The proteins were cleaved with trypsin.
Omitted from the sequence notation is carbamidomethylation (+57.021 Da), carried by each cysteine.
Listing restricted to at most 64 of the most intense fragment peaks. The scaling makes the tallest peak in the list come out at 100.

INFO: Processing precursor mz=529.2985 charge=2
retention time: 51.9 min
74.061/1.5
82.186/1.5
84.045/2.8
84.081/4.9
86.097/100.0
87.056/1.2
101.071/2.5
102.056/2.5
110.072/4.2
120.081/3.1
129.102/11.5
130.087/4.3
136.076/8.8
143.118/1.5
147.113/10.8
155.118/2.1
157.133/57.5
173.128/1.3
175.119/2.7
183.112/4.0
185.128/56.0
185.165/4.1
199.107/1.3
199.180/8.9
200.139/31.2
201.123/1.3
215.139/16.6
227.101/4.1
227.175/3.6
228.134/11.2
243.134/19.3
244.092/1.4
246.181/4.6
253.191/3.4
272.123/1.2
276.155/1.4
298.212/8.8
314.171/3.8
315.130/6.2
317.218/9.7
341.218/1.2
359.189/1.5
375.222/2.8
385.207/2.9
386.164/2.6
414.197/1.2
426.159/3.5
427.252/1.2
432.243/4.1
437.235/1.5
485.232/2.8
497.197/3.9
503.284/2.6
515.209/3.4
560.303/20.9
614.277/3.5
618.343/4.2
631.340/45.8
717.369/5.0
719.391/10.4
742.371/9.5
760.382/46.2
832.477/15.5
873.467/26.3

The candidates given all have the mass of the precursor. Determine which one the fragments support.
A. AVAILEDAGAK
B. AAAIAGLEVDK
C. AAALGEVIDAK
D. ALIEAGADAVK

(D)
Counting the matched b and y ions gives 1 for A, 1 for B, 1 for C and 13 for D.

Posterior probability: 99%
Peak identities:
- 84.045: imm E-H2O
- 84.081: imm K-NH3
- 86.097: imm L/I
- 102.056: imm E
- 129.102: y1-H2O
- 130.087: y1-NH3
- 147.113: y1
- 157.133: a2
- 185.128: b2
- 199.180: internal LI-CO
- 215.139: internal IE-CO
- 227.175: internal LI
- 243.134: internal IE
- 244.092: internal GAD
- 246.181: y2
- 298.212: b3
- 314.171: internal IEA
- 315.130: internal AGAD
- 317.218: y3
- 427.252: b4
- 432.243: y4
- 437.235: y9++
- 503.284: y5
- 560.303: y6
- 631.340: y7
- 742.371: y8-H2O
- 760.382: y8
- 873.467: y9